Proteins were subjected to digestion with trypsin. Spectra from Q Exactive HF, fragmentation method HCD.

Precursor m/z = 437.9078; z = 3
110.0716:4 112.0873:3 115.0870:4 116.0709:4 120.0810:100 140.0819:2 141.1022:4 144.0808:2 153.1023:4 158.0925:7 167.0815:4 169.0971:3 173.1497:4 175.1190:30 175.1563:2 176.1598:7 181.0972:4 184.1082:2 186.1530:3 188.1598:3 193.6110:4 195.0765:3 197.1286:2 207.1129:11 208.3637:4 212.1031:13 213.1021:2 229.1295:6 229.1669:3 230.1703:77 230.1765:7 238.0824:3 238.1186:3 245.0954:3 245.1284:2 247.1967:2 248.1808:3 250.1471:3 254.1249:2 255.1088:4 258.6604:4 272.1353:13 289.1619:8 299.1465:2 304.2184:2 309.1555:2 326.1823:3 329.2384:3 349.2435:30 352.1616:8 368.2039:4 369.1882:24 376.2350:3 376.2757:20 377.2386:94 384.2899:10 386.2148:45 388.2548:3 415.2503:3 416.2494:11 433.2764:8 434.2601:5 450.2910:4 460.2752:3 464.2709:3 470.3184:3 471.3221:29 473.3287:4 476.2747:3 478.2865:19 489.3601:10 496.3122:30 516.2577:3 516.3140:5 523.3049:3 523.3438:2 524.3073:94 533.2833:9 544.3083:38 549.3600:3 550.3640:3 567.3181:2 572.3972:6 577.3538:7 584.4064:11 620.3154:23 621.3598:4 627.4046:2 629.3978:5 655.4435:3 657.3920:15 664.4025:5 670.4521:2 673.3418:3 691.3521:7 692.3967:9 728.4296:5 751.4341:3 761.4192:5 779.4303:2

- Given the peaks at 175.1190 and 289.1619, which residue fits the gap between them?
  Difference 114.0429, in line with asparagine (N) (residue mass 114.0429).

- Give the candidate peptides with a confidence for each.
  1. [TMT6plex]-FFPASFPNR (secure)

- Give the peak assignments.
  imm. R-NH3 at 112.0873, imm. F at 120.0810, int(PA-CO) at 141.1022, y1-NH3 at 158.0925, int(PA) at 169.0971, y1 at 175.1190, int(PN-CO) at 184.1082, y3 2+ at 193.6110, int(PN) at 212.1031, intact tag at 230.1703, int(FP) at 245.1284, y2-NH3 at 272.1353, y2 at 289.1619, a1 at 349.2435, y3-H2O at 368.2039, y3-NH3 at 369.1882, b1 at 377.2386, y3 at 386.2148, a2 at 496.3122, y4-NH3 at 516.2577, b2 at 524.3073, y4 at 533.2833, y5 at 620.3154, b3 at 621.3598, a4 at 664.4025, y6-H2O at 673.3418, y6 at 691.3521, b4 at 692.3967, a5 at 751.4341, b5-H2O at 761.4192, b5 at 779.4303